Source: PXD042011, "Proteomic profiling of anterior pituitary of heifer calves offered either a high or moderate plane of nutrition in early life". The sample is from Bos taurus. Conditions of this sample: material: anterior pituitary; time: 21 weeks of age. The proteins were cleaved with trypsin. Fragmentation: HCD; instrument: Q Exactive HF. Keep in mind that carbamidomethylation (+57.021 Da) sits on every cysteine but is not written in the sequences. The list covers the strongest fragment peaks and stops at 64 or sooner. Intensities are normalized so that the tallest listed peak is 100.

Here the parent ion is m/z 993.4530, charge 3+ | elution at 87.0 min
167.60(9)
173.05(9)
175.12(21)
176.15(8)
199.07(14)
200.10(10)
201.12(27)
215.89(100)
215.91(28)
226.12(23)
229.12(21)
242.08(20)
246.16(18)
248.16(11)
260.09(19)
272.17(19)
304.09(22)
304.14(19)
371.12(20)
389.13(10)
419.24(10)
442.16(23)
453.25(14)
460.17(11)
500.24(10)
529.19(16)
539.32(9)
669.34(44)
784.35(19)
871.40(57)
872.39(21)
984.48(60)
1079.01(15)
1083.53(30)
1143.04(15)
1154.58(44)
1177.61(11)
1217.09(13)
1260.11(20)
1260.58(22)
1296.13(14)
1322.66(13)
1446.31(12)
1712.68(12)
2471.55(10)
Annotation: y1 +R 175.12; y2 +P 272.17; y3 +F 419.24; y5 +SY 669.34; y6 +D 784.35; y7 +S 871.40; y8 +I 984.48; y9 +V 1083.53; y10 +A 1154.58; y19^2+ 1143.04; y21^2+ +SF 1260.11; b2 +DG 173.05; b3 +S 260.09; b4 +E 389.13; b5 +A 460.17; b3-18 242.08; b4-18 371.12; b5-18 442.16; b6-18 529.19; internal IS 201.12; internal DI 229.12
Putative peptide: DGSEASFEWSSERQDIAVISDSYFPR (99%)
Monoisotopic mass: 2977.3366 Da | Mass error: +0.2 ppm | Bonds covered: 14 of 25 | Source protein: Laminin subunit gamma-1 (LAMC1, F1MD77) | Measured neutral mass: 2977.337 Da | Order not fixed by the main ion series: D1-G2, S6-F7, E8-I16, S22-Y23